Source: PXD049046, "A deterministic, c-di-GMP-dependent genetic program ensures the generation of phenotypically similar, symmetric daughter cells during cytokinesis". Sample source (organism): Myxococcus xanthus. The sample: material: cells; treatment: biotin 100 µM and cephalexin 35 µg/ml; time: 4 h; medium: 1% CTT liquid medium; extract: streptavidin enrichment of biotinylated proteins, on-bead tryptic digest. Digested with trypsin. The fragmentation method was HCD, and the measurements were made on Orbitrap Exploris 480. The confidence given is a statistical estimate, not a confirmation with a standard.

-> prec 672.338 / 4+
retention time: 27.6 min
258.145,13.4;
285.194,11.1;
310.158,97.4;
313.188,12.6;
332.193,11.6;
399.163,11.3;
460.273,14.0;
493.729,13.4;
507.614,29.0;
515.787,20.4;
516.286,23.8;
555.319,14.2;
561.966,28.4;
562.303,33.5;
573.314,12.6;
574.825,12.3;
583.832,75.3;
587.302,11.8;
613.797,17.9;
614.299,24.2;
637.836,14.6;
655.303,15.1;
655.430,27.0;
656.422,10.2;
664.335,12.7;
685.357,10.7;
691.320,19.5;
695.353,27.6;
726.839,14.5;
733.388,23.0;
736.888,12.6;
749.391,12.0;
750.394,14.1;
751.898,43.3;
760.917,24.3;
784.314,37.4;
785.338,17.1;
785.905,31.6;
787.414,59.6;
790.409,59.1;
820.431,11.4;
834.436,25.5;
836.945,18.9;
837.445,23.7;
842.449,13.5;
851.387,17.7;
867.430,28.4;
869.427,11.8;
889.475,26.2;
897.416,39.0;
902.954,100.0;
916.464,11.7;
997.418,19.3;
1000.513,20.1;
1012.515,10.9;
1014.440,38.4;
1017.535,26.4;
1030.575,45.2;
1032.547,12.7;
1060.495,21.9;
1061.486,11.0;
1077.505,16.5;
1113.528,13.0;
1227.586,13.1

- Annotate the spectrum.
  258.145 y2-H2O
310.158 y5-NH3++
573.314 y10++
637.836 y11++
695.353 y12++
733.388 y6
751.898 y13++
787.414 y14++
790.409 y7
836.945 y15++
837.445 y15++ isotope
851.387 b8
889.475 y8
997.418 b9-NH3
1000.513 y9-NH3
1014.440 b9
1017.535 y9
1113.528 b10

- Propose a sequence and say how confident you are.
  ANAAAHEWYVAIDEKQVGPFNVEK [0.99]

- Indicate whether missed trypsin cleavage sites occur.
  The missed-cleavage count is 1, with no cut after K15.

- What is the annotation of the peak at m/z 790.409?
  The ion observed at m/z 790.409 is y7. It represents the last 7 residues (GPFNVEK), charge 1+.

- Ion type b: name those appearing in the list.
  b8, b9 and b10.